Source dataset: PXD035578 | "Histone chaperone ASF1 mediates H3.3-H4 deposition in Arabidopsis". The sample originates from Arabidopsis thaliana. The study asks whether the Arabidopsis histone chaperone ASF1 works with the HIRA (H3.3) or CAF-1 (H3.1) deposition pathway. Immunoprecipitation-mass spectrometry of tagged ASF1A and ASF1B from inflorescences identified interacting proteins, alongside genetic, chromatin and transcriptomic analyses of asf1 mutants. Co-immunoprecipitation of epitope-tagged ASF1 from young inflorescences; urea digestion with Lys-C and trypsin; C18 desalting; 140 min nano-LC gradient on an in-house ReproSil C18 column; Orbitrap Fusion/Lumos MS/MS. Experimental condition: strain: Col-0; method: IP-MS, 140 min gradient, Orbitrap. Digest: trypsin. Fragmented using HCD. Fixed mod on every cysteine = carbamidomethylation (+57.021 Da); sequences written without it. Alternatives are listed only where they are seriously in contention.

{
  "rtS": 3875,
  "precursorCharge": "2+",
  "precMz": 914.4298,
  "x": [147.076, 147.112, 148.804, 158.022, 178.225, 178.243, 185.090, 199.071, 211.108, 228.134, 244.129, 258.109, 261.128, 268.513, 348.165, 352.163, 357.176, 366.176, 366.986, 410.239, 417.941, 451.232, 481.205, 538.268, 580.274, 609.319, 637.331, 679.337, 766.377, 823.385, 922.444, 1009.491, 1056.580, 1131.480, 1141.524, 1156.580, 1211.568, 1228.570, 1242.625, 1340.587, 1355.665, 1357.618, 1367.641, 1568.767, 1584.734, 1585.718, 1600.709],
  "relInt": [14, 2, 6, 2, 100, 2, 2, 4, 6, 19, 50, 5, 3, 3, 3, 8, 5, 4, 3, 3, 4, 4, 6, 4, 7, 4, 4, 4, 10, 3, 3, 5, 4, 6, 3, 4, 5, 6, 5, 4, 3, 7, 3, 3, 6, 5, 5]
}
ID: VQESNNFSVVDHVEPQ
ID confidence: 0.90
Mods: none
Molecular formula: C78H118N22O29
Calculated mass: 1826.8435 Da
Error: +0.8 ppm
Share of listed intensity explained: 37%
Bond coverage: 6 of 15
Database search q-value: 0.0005
Measured neutral mass: 1826.845 Da
Cleavage: one end was not made by the enzyme
Matched peaks: y(1) = 147.076; y(2) = 244.129; y(7) = 823.385; y(9) = 1009.491; y(14) = 1600.709; b(2) = 228.134; b(3) = 357.176; b(14) = 1584.734; b(2)-NH3 = 211.108; internal HVE-H2O = 348.165; internal VDH = 352.163; internal HVE = 366.176; internal VVDH = 451.232; internal DHVE = 481.205